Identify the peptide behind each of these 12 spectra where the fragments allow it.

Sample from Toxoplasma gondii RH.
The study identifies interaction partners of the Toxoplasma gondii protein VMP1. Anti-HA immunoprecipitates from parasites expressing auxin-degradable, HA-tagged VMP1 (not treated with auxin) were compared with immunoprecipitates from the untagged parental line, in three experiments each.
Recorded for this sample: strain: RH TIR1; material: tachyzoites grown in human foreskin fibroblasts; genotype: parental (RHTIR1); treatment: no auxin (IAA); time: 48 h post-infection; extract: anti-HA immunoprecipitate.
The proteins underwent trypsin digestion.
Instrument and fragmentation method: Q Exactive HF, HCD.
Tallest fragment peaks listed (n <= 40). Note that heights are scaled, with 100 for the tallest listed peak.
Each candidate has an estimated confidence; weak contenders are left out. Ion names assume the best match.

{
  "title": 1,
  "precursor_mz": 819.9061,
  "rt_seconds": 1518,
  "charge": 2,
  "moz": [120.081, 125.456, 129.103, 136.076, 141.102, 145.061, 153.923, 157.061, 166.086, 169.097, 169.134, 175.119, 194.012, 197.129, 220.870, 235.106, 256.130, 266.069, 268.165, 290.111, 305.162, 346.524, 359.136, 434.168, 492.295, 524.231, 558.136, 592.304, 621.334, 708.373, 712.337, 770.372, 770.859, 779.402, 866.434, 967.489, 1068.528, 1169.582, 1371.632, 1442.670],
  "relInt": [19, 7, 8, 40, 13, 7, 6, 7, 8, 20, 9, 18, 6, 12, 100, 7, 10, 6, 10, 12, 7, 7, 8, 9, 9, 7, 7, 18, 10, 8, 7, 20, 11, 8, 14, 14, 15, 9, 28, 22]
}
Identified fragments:
120.081 F immonium
141.102 int(PA-CO)
169.097 int(PA)
169.134 a2
175.119 y1
197.129 b2
268.165 b3
305.162 y2-NH3
492.295 y4
621.334 y5
708.373 y6
770.372 y15++
779.402 y7
866.434 y8
967.489 y9
1068.528 y10
1169.582 y11
1371.632 y13
1442.670 y14
Call: VPAS(+27.99)STTTSASEGIFR 45%; VPASS(+27.99)TTTSASEGIFR 45%
The fragments leave the site open.

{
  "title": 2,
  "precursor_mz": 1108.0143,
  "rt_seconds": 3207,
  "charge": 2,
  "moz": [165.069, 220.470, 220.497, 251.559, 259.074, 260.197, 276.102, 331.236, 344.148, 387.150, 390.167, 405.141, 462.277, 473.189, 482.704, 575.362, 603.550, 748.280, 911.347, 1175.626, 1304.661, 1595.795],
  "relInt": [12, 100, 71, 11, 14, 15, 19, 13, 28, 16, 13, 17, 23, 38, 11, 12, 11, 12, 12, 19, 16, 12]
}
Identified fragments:
260.197 y2
276.102 int(M(+15.99)Q)
331.236 y3
344.148 b3
387.150 int(QEE)
390.167 int(LEM(+15.99))
405.141 int(EM(+15.99)Q)
462.277 y4
473.189 b4
575.362 y5
748.280 b6
911.347 b7
1175.626 y10
1304.661 y11
1595.795 y13
Call: (+27.99)-SDLEM(+15.99)QYETLQEELMALK 80%; S(+27.99)DLEM(+15.99)QYETLQEELMALK 5%
The fragments leave the site open.

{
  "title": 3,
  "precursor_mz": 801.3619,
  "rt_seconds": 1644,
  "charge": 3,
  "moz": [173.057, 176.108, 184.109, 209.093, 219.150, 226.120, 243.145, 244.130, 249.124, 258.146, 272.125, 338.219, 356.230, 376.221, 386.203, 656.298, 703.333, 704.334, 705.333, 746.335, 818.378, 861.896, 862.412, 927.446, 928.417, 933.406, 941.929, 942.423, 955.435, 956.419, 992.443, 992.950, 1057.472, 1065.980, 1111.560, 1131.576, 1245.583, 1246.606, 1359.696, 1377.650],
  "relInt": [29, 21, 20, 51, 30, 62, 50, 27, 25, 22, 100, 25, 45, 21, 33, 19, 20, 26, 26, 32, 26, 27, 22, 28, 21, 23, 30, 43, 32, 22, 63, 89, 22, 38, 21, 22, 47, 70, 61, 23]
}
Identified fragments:
173.057 b2
244.130 a3
258.146 y2-NH3
272.125 b3
386.203 y3-H2O
703.333 y11++
704.334 y5
818.378 y6
861.896 y14++
933.406 y15-NH3++
941.929 y15++
942.423 y15++ iso1
955.435 y7
992.443 y16++
992.950 y16++ iso1
1057.472 y17-NH3++
1065.980 y17++
Call: GDVFTC(+57.02)SVMHEALHNHYT(+27.99)QK 25%

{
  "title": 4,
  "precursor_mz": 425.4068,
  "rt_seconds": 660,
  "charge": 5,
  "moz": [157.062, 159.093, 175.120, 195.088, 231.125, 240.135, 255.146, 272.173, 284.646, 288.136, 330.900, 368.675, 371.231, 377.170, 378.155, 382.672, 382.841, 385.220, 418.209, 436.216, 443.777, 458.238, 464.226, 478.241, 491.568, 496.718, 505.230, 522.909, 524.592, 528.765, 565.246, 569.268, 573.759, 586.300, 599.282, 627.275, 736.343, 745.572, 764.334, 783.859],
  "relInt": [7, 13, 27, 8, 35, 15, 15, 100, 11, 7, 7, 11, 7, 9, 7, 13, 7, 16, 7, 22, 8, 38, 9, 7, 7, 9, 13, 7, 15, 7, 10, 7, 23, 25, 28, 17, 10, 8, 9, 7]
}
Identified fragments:
159.093 W immonium
175.120 y1
195.088 int(HG)
255.146 y2-NH3
272.173 y2
284.646 y5-H2O++
371.231 b3
377.170 y15^5
382.841 y10+++
458.238 y4
496.718 y9-NH3++
505.230 y9++
522.909 y13+++
565.246 y10-NH3++
569.268 y5-NH3
573.759 y10++
586.300 y5
783.859 y13++
Call: IKEWYEKHGNS(+27.99)HQGEPR 85%
PTMs: formylation on S11 | Intensity explained: 55% | Cleavages seen: 9 of 16 | Order not fixed by the main ion series: I1-K2, Y5-K7, G9-H12, G14-E15

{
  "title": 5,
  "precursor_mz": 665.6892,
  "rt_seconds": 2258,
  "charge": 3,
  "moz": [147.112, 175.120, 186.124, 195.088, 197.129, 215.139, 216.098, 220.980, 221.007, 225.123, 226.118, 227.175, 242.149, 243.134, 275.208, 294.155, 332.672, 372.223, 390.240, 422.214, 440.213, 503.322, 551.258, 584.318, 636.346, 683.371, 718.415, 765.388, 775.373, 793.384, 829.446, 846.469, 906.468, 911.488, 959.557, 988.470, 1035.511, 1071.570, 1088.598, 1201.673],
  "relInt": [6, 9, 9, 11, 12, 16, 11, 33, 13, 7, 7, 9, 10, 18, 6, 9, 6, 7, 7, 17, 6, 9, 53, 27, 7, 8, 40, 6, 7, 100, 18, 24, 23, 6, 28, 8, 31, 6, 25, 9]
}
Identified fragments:
147.112 y1
503.322 y4
718.415 y6
829.446 y7-NH3
846.469 y7
959.557 y8
1035.511 b8
1088.598 y9-H2O
Call: RAHNYVFFLQNTKLDK picked at isotope +1 60%; RAHN(+0.98)YVFFLQNTKLDK 10%
The 1 Da shift has two readings: isotope or deamidation.

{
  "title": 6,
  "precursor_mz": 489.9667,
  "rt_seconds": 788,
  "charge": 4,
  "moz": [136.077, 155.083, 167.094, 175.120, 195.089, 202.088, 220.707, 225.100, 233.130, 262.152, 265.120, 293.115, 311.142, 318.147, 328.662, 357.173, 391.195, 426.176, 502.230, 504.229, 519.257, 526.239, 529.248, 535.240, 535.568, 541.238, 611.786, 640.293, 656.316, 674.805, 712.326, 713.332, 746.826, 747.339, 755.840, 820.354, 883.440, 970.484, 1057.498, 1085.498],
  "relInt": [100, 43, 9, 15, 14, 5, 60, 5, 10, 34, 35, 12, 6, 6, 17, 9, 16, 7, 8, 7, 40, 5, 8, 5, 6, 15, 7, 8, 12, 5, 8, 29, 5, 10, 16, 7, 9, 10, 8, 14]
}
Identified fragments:
136.077 Y immonium
155.083 b2
167.094 int(GH-CO)
175.120 y1
195.089 int(GH)
262.152 y2
265.120 int(YE-CO)
293.115 int(YE)
318.147 b3
328.662 y5++
357.173 y6++
391.195 y3
502.230 y4-NH3
504.229 y15+++
519.257 y4
611.786 y11++
640.293 y12++
656.316 y5
674.805 y13-H2O++
712.326 y14++
713.332 y6
746.826 y15-H2O++
755.840 y15++
820.354 y16++
883.440 y8
970.484 y9
1085.498 y10
Call: GPYESGSGHS(+27.99)SGLGHQESR 65%; GPYESGSGHSS(+27.99)GLGHQESR 20%
The fragments leave the site open.

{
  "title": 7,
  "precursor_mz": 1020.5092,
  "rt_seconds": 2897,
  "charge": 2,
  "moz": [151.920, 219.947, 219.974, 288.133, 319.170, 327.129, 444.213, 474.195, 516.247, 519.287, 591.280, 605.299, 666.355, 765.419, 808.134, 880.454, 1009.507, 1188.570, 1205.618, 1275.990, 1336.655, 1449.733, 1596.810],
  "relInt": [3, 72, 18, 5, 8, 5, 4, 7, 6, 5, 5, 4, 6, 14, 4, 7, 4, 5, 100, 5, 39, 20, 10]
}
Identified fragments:
444.213 b4
591.280 b5
1205.618 y11
Call: SERAFPM(+15.99)ARAFAT(+27.99)GLTNR 15%; SERAFPM(+15.99)ARAFATGLT(+27.99)NR 15%
The fragments leave the site open.

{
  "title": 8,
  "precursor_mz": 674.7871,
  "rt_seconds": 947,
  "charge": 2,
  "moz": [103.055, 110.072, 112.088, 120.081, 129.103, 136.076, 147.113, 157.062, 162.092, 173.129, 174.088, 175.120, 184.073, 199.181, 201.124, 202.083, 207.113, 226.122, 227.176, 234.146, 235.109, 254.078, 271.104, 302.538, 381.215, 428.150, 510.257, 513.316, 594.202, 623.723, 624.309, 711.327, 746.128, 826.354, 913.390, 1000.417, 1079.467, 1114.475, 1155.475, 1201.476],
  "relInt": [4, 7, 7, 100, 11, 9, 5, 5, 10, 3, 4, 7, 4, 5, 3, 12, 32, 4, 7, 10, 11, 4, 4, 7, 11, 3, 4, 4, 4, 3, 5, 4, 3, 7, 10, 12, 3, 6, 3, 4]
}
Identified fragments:
120.081 F immonium
129.103 y1-H2O
147.113 y1
174.088 int(SN-CO)
184.073 int(SN-H2O)
202.083 int(SN)
207.113 a2
234.146 y2
235.109 b2
381.215 y3
510.257 y4
624.309 y5
711.327 y6
826.354 y7
913.390 y8
1000.417 y9
1114.475 y10
1201.476 y11
Call: FSNSSS(+27.99)SNEFSK 75%; FSNSSSS(+27.99)NEFSK 10%
The fragments leave the site open.

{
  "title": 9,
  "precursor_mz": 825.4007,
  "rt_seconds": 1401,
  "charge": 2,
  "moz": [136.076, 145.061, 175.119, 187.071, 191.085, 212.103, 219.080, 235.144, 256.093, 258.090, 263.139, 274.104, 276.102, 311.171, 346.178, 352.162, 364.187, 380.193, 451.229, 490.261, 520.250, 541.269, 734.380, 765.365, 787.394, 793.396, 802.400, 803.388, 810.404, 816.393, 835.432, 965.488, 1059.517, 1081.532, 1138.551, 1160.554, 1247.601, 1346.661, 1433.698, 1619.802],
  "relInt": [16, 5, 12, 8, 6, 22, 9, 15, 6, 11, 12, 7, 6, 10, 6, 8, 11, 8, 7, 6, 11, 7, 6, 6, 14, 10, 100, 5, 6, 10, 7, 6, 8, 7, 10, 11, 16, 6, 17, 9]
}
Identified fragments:
136.076 Y immonium
175.119 y1
235.144 a2
263.139 b2
346.178 b3-H2O
364.187 b3
490.261 y4
541.269 y9-NH3++
816.393 precursor-H2O++
1081.532 y9-NH3
1138.551 y10-NH3
Call: VYTMGPPREELS(+27.99)SR 20%; VYTMGPPREELSS(+27.99)R 20%
The fragments leave the site open.

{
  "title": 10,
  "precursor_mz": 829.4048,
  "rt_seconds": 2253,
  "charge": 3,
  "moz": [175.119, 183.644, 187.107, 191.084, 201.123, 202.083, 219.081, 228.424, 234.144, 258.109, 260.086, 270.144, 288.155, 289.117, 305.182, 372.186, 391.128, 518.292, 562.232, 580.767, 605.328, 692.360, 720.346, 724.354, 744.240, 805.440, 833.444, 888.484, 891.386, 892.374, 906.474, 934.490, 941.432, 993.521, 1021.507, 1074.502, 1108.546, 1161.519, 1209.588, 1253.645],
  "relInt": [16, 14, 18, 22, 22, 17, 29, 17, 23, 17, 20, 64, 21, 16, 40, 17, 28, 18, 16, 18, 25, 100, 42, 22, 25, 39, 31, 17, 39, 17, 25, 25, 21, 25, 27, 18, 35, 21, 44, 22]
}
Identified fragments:
187.107 int(VS)
191.084 a2
201.123 int(LS)
202.083 int(SN)
219.081 b2
234.144 y2
260.086 int(SGD)
288.155 y3-NH3
305.182 y3
372.186 int(SNVA)
391.128 b4
518.292 y5
605.328 y6
692.360 y7
805.440 y8
888.484 y9-H2O
891.386 b9
993.521 y10
1108.546 y11
1161.519 b12-NH3
1209.588 y12
Call: MSGDLSSNVTVSVTS(+27.99)STISSNVASK 40%; MSGDLSSNVTVSVTSST(+27.99)ISSNVASK 25%; MSGDLSSNVTVSVTSS(+27.99)TISSNVASK 20%; MSGDLSSNVTVSVTSSTIS(+27.99)SNVASK 5%
The fragments leave the site open.

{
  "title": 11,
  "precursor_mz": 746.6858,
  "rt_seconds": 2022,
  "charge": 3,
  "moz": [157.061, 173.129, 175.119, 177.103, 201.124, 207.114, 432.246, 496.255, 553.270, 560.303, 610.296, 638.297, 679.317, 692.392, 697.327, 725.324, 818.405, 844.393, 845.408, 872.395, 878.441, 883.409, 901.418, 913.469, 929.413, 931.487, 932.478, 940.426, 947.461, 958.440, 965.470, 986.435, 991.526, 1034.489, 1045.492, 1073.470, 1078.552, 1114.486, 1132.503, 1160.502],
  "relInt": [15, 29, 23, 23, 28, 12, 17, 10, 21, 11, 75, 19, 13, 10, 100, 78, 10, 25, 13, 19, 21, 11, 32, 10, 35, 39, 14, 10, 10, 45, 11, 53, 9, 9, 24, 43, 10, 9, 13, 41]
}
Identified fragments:
173.129 a2
175.119 y1
201.124 b2
496.255 y4
553.270 y5
560.303 b6
610.296 y6
679.317 y7-H2O
697.327 y7
844.393 y8
883.409 y9-H2O
901.418 y9
913.469 b11-H2O
931.487 b11
940.426 y10-H2O
958.440 y10
1073.470 y11
1078.552 b12
1160.502 y12
Call: ISSSKGSLGGGFSS(+27.99)GGFSGGSFSR 80%; ISSSKGSLGGGFSSGGFS(+27.99)GGSFSR 5%
The fragments leave the site open.

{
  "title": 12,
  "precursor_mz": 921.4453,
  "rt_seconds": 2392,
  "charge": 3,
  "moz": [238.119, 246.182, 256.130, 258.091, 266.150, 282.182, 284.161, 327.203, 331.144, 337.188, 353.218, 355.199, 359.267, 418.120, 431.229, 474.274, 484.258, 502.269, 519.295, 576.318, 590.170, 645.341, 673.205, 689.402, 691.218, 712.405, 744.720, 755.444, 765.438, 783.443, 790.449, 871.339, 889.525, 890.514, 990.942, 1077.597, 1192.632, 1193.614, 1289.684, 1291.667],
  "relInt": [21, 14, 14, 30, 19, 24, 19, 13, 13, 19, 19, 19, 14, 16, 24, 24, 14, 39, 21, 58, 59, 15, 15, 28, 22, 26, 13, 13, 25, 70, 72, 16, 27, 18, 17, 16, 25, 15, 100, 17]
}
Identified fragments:
238.119 b3-H2O
246.182 y2
256.130 b3
258.091 int(PC(+57.02))
266.150 int(PSV-H2O)
282.182 int(PLA)
284.161 int(PSV)
327.203 a4
331.144 int(LGC(+57.02))
337.188 b4-H2O
355.199 b4
359.267 y3
418.120 int(PC(+57.02)C(+57.02))
431.229 int(PSVF)
474.274 a5
484.258 b5-H2O
502.269 b5
519.295 y4
576.318 y5
590.170 int(PC(+57.02)C(+57.02)GD)
645.341 y12++
689.402 y6
691.218 int(PC(+57.02)C(+57.02)GDT)
712.405 b7
755.444 a8
765.438 b8-H2O
783.443 b8
790.449 y7
889.525 y8
1077.597 y10
1192.632 y11
1289.684 y12
Call: APSVFPLAPC(+57.02)C(+57.02)GDTPS(+27.99)STVTLGC(+57.02)LVK 80%; APSVFPLAPC(+57.02)C(+57.02)GDTPSS(+27.99)TVTLGC(+57.02)LVK 5%
The fragments leave the site open.